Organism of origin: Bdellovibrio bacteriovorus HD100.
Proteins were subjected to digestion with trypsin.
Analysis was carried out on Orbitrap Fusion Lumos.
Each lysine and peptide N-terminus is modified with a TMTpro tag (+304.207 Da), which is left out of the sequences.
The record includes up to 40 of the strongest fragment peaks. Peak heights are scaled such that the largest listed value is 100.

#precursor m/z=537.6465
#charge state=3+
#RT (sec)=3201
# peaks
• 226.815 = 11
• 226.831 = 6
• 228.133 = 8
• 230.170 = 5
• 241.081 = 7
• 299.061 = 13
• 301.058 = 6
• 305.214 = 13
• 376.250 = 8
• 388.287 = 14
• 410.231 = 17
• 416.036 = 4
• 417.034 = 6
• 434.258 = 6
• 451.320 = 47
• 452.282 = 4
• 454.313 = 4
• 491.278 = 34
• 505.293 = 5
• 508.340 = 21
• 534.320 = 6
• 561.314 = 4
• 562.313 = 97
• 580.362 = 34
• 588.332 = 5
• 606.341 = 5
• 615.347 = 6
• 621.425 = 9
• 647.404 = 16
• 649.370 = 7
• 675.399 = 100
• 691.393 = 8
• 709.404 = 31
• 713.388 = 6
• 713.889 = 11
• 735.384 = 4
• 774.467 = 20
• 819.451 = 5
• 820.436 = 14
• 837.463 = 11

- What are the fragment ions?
  228.133 -> internal VQ, 305.214 -> whole tag, 376.250 -> b1, 410.231 -> y4-H2O++, 451.320 -> y1, 491.278 -> b2, 534.320 -> a3, 562.313 -> b3, 580.362 -> y2, 647.404 -> a4, 675.399 -> b4, 691.393 -> y3-H2O, 709.404 -> y3, 774.467 -> b5, 819.451 -> y4-H2O, 820.436 -> y4-NH3, 837.463 -> y4

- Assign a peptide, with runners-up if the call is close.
  ADAIVQEEK (99%)

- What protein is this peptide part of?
  Ribonuclease Y 2 (rny2, Q6ML54), residues 96 to 104.